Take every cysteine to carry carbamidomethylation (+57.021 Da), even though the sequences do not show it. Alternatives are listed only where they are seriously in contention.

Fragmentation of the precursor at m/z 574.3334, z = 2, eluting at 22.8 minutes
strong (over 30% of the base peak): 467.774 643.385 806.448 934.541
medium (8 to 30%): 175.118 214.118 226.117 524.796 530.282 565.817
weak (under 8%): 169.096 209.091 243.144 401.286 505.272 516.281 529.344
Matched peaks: y1 +R 175.12 | y3 +LL 401.29 | y4 +Q 529.34 | y5 +N 643.39 | y6 +Y 806.45 | y7 +K 934.54 | y7 2+ 467.77 | y8 2+ +N 524.80 | b2 +VN 214.12 | b4 +KY 505.27 | y8-NH3 2+ 516.28 | p-NH3 2+ 565.82 | internal NK 243.14
Peptide: VNKYNQLLR 0.99
Chemical formula: C51H86N16O14
Mass error: +1.1 ppm
Intensity explained: 90%
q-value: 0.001
Precursor neutral mass: 1146.652 Da
Residues whose order the peaks leave open: none

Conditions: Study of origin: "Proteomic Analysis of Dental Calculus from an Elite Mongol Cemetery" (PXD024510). Experimental condition: organism: Homo sapiens; material: dental calculus (archaeological); extract: SP3 protein extraction, trypsin digest. The digestion used trypsin. Data were collected on Q Exactive.